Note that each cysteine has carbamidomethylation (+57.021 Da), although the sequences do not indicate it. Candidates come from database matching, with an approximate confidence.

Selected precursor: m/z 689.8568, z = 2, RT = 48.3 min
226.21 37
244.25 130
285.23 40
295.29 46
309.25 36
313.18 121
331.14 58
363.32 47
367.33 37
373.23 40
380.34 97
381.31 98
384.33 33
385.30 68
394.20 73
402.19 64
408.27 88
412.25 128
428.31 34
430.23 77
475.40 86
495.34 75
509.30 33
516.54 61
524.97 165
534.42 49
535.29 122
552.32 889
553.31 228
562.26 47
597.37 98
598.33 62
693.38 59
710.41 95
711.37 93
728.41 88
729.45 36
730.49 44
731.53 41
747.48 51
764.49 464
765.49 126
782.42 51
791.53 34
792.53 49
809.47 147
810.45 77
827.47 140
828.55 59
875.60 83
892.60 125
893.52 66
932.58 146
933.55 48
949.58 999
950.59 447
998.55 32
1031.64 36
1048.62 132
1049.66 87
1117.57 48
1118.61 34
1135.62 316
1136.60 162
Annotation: 244.25: y2 | 381.31: y3 | 495.34: y4 | 552.32: y5 | 764.49: y7 | 892.60: y8 | 949.58: y9 | 475.40: y9²⁺ | 1048.62: y10 | 524.97: y10²⁺ | 331.14: b4 | 430.23: b5 | 728.41: b8 | 827.47: b9 | 998.55: b11 | 1135.62: b12 | 226.21: y2-H2O | 363.32: y3-H2O | 534.42: y5-H2O | 535.29: y5-NH3 | 747.48: y7-NH3 | 875.60: y8-NH3 | 932.58: y9-NH3 | 1031.64: y10-NH3 | 313.18: b4-H2O | 412.25: b5-H2O | 597.37: b7-H2O | 710.41: b8-H2O | 809.47: b9-H2O | 1117.57: b12-H2O | 402.19: a5 | 553.31: y5+i | 729.45: b8+i | 765.49: y7+i | 828.55: b9+i | 893.52: y8+i | 933.55: y9-NH3+i | 950.59: y9+i | 1049.66: y10+i | 1136.60: b12+i
Peptide matches:
- GGSEVGQLVGNHPK: 99%
Modifications: none
Elemental formula: C58H95N19O20
Monoisotopic mass: 1377.7001 Da
Error: -0.7 ppm
Intensity explained: 83%
Precursor neutral mass: 1377.699 Da
Residues the ladder does not order: G1-E4, P13-K14

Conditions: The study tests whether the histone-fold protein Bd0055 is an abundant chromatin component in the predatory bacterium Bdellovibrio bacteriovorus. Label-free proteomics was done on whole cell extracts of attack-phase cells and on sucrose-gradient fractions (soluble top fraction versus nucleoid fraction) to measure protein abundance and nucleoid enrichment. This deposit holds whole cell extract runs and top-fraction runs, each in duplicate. The sample: organism: Bdellovibrio bacteriovorus; material: cells; extract: sucrose gradient top fraction (soluble cytosolic proteins); method: LTQ Orbitrap Velos, CID, 120 min stepped gradient. Enzyme used for proteolysis: trypsin. Spectra were acquired by CID fragmentation. Expect fragment mass errors of up to 0.5 m/z.